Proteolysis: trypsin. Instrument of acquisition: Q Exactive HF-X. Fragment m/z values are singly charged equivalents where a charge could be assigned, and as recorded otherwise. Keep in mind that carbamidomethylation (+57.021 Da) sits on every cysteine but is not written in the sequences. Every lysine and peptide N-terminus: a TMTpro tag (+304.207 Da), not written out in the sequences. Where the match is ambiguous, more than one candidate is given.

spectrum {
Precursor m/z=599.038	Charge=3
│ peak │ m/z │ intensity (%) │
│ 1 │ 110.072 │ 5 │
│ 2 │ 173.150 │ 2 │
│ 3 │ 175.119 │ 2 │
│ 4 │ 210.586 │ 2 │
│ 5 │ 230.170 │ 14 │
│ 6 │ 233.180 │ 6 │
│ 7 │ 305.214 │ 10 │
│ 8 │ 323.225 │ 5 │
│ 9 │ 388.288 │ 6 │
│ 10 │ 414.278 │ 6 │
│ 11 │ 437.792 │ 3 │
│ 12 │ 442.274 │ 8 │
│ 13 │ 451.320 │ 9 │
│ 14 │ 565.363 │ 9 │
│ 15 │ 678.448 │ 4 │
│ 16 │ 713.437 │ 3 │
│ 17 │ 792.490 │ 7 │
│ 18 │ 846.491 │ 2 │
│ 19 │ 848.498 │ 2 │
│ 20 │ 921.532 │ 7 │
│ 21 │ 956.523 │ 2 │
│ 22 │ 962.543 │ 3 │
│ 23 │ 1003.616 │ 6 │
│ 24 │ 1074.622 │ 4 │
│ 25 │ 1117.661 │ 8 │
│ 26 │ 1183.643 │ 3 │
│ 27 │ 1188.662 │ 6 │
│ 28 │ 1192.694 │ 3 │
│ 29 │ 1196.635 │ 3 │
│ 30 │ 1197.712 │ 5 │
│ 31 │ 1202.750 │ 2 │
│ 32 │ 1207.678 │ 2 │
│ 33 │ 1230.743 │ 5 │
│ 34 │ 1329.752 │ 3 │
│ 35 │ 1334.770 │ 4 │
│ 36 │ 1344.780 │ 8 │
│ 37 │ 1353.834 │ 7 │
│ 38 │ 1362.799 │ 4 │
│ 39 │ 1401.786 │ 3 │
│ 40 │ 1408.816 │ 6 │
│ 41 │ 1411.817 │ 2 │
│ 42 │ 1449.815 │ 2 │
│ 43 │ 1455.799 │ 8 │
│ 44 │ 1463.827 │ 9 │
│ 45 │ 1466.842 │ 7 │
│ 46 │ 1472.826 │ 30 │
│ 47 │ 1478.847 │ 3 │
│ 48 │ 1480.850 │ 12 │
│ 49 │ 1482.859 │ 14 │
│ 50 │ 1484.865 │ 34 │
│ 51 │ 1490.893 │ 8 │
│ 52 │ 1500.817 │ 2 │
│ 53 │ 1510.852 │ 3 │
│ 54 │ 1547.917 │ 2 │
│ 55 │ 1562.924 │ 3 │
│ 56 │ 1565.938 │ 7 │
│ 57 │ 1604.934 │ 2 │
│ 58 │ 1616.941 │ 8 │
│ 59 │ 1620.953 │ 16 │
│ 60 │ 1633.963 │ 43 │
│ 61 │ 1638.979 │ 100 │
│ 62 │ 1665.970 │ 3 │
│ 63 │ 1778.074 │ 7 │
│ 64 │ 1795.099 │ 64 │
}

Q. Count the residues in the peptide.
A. It has 7 residues.

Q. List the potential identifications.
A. HKENLNK
Assignment confidence: 0.99
Competing matches: none found

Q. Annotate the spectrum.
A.
ion	m/z
p	1795.099
tag ion	305.214
y(1)	451.320
y(2)	565.363
b(4)	1117.661
b(6)	1344.780
b(1)	442.274
y(6)	1353.834
y(5)	921.532
y(4)	792.490
b(3)	1003.616
a(1)	414.278
immonium H	110.072
b(5)	1230.743
y(3)	678.448
b(2)^2	437.792
a(5)	1202.750

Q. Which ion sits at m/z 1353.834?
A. The peak at m/z 1353.834 comes from y(6), that is, the last 6 residues (KENLNK), charge 1+.

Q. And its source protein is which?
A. Myosin heavy chain, cardiac muscle isoform isoform X3 (LOC103050634, A0A9F2QWV4), residues 741 to 747; it is shared, with other genes numbering 1.